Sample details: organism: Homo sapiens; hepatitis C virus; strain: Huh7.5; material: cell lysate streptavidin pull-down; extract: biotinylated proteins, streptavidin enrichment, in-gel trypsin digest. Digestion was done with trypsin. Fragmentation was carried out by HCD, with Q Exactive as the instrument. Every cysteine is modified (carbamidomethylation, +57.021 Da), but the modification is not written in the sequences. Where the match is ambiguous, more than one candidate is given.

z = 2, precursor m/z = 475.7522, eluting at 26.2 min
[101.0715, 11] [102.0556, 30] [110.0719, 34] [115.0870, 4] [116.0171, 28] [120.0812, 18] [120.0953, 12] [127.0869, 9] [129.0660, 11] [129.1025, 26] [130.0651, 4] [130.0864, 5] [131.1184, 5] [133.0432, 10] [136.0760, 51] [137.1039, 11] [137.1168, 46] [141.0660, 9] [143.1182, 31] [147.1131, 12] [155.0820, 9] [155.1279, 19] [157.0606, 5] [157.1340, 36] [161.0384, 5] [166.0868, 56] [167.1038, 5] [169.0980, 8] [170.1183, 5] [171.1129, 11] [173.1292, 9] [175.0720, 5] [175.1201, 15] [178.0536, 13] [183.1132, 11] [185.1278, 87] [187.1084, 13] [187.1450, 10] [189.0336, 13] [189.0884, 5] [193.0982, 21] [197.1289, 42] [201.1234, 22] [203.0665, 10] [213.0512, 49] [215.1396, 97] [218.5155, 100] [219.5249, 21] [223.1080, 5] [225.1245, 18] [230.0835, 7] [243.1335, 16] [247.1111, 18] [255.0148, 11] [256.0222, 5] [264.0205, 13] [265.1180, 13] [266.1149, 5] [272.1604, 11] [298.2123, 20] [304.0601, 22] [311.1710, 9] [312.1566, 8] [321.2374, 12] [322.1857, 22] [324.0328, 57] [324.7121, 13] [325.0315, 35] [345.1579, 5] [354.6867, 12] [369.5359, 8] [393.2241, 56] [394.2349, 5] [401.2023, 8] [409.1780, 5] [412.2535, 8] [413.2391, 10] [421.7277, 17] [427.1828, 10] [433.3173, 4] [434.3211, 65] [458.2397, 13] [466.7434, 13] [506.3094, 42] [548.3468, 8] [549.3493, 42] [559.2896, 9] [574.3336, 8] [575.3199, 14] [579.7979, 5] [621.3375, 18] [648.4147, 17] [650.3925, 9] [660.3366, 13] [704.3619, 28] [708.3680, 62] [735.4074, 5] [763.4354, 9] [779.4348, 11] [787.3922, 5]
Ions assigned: 215.14 is a2, 185.13 is y1, 708.37 is y6, 393.22 is y3, 506.31 is y4, 110.07 is immonium H, 102.06 is a1, 322.19 is y2, 225.12 is b2-H2O, 621.34 is y5, 243.13 is b2, 466.74 is precursor-H2O++, 354.69 is y6++, 427.18 is b4-H2O, 311.17 is y5++, 312.16 is b3-H2O
Interpretation: ELSDIAHR(+10) - 0.99
Modified residues: a heavy SILAC label on R8; Elemental formula: C33[13C]6H65N9[15N]4O14; Calculated monoisotopic mass: 949.4857 Da; Precursor mass error: +4.4 ppm; Matched intensity: 28%; Bond coverage: 6 of 7; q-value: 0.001; Protein match: Fructose-bisphosphate aldolase A (ALDOA, P04075); Neutral mass: 949.490 Da